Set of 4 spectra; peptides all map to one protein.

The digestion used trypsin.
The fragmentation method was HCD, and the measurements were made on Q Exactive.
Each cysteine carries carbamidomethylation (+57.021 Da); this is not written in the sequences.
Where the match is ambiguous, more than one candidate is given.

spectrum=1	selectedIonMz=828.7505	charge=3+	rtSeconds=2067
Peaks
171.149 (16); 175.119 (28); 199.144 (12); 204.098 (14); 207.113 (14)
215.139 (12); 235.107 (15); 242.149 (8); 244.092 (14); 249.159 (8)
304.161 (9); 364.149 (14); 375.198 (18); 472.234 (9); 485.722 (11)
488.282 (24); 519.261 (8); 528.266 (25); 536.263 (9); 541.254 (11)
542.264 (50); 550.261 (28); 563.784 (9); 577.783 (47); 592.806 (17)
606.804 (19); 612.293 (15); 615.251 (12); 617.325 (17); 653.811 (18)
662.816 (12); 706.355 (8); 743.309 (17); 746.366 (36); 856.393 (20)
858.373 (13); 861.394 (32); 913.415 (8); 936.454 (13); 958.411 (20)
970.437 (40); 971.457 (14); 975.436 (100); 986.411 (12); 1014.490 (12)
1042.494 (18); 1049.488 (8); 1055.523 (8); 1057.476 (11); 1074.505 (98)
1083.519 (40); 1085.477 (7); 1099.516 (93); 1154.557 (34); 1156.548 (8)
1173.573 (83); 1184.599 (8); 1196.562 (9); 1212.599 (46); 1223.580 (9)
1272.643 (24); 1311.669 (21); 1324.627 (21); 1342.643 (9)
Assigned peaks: 175.12 -> y1 +R, 304.16 -> y2 +E, 375.20 -> y3 +A, 488.28 -> y4 +L, 617.33 -> y5 +E, 746.37 -> y6 +E, 861.39 -> y7 +D, 975.44 -> y8 +N, 1074.51 -> y9 +V, 1173.57 -> y10 +V, 1272.64 -> y11 +V, 858.37 -> b8, 971.46 -> b9 +L, 1042.49 -> b10 +A, 1099.52 -> b11 +G, 550.26 -> b11^2, 1212.60 -> b12 +L, 606.80 -> b12^2, 1311.67 -> b13 +V, 1055.52 -> b20^2, 958.41 -> y8-17, 1057.48 -> y9-17, 1156.55 -> y10-17, 541.25 -> b11-18^2, 249.16 -> a2, 1184.60 -> a12, 171.15 -> internal VV-28, 199.14 -> internal VV, 215.14 -> internal TL, 242.15 -> internal LAG
Suggested sequence: YLGGHNDTLAGLVVVNDEELAER (99%)

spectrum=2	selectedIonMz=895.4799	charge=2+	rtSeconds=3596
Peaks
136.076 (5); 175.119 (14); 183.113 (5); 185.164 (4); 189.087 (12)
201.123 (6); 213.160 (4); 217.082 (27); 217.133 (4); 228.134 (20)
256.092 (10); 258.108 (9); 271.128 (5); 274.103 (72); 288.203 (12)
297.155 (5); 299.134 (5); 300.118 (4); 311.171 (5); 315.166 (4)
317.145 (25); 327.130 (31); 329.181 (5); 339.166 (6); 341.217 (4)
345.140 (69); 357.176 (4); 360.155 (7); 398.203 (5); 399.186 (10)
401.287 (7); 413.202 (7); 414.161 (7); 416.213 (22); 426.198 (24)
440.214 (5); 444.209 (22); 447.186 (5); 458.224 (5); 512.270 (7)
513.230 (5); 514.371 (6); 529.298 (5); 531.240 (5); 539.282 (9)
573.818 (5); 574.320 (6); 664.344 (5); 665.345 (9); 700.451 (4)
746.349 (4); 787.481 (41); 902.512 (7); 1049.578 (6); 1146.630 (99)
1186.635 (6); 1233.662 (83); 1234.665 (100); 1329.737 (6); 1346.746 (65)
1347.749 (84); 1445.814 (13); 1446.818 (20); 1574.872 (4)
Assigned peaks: 175.12 -> y1 +R, 288.20 -> y2 +L, 401.29 -> y3 +I, 514.37 -> y4 +L, 700.45 -> y5 +W, 787.48 -> y6 +S, 902.51 -> y7 +D, 1049.58 -> y8 +F, 1146.63 -> y9 +P, 573.82 -> y9^2, 1233.66 -> y10 +S, 1346.75 -> y11 +L, 1445.81 -> y12 +V, 217.08 -> b2 +SE, 274.10 -> b3 +G, 345.14 -> b4 +A, 444.21 -> b5 +V, 256.09 -> b3-18, 327.13 -> b4-18, 426.20 -> b5-18, 539.28 -> b6-18, 189.09 -> a2, 317.15 -> a4, 416.21 -> a5, 183.11 -> internal LS-18, 185.16 -> internal VL-28, 201.12 -> internal LS, 213.16 -> internal VL, 228.13 -> internal GAV, 258.11 -> internal EGA, 341.22 -> internal GAVL, 357.18 -> internal EGAV, 360.16 -> internal PFD, 447.19 -> internal SPFD, 746.35 -> internal PFDSWL, 574.32 -> y9^2 isotope, 1234.67 -> y10 isotope, 1347.75 -> y11 isotope, 1446.82 -> y12 isotope
Suggested sequence: SEGAVLSPFDSWLILR (99%)

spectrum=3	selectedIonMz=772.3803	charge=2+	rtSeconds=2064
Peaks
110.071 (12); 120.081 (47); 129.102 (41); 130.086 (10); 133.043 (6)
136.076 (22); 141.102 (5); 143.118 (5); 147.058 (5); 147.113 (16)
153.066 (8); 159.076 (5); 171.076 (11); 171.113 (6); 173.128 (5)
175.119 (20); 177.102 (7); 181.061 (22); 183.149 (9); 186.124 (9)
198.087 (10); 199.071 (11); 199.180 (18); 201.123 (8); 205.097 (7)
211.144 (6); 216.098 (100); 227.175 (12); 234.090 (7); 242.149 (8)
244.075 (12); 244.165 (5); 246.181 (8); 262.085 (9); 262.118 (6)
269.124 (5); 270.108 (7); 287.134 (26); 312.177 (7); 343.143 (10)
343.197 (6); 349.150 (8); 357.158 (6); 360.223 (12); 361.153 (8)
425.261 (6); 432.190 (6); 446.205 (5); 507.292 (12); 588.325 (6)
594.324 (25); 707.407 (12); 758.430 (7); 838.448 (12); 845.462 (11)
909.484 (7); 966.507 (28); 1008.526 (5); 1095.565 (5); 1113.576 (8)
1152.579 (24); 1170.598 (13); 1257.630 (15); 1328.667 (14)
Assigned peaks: 147.11 -> y1 +K, 246.18 -> y2 +V, 360.22 -> y3 +N, 507.29 -> y4 +F, 594.32 -> y5 +S, 707.41 -> y6 +I, 838.45 -> y7 +M, 909.48 -> y8 +A, 966.51 -> y9 +G, 1113.58 -> y10 +F, 1170.60 -> y11 +G, 1257.63 -> y12 +S, 1328.67 -> y13 +A, 216.10 -> b2 +SQ, 287.13 -> b3 +A, 129.10 -> y1-18, 130.09 -> y1-17, 343.20 -> y3-17, 1095.57 -> y10-18, 1152.58 -> y11-18, 198.09 -> b2-18, 199.07 -> b2-17, 269.12 -> b3-18, 270.11 -> b3-17, 159.08 -> internal AS, 173.13 -> internal IS-28, 177.10 -> internal GF-28, 201.12 -> internal IS, 205.10 -> internal GF, 262.12 -> internal FN, 349.15 -> internal SFN, 120.08 -> imm(F)
Suggested sequence: SQASGFGAMISFNVK (99%)

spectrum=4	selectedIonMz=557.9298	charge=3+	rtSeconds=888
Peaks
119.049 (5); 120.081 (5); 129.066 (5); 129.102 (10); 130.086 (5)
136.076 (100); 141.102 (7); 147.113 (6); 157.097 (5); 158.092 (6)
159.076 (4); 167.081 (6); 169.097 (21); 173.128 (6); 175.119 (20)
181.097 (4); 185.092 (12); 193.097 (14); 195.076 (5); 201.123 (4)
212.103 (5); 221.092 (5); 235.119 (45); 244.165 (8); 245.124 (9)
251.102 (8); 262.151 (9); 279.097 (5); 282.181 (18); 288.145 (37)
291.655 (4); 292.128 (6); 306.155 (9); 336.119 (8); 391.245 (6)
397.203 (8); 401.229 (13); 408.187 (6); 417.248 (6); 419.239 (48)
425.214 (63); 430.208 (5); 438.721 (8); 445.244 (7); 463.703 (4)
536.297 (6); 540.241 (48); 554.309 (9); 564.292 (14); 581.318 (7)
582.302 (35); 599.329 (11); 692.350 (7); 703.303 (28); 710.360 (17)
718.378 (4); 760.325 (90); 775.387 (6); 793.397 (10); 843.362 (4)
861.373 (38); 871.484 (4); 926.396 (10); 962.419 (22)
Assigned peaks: 175.12 -> y1 +R, 262.15 -> y2 +S, 425.21 -> y3 +Y, 540.24 -> y4 +D, 703.30 -> y5 +Y, 760.33 -> y6 +G, 861.37 -> y7 +T, 962.42 -> y8 +T, 235.12 -> b2 +HP, 306.16 -> b3 +A, 419.24 -> b4 +L, 582.30 -> b5 +Y, 291.66 -> b5^2, 710.36 -> b6 +Q, 158.09 -> y1-17, 245.12 -> y2-17, 408.19 -> y3-17, 843.36 -> y7-18, 288.15 -> b3-18, 401.23 -> b4-18, 564.29 -> b5-18, 692.35 -> b6-18, 793.40 -> b7-18, 397.20 -> b7-18^2, 391.25 -> a4, 554.31 -> a5, 141.10 -> internal PA-28, 159.08 -> internal TG, 169.10 -> internal PA, 193.10 -> internal GY-28, 221.09 -> internal GY, 251.10 -> internal YS, 279.10 -> internal YD, 282.18 -> internal PAL, 292.13 -> internal YQ, 336.12 -> internal GYD, 445.24 -> internal PALY, 136.08 -> imm(Y)
Suggested sequence: HPALYQTTGYDYSR (99%)

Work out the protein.
Cys/Met metabolism pyridoxal-phosphate-dependent protein (Cthe_2799, A3DJ69, Acetivibrio thermocellus).

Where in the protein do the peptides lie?
HPALYQTTGYDYSR (42-55), YLGGHNDTLAGLVVVNDEELAER (205-227), SEGAVLSPFDSWLILR (234-249), SQASGFGAMISFNVK (297-311).

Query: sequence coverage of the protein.
18% of the sequence (68 out of 386 residues).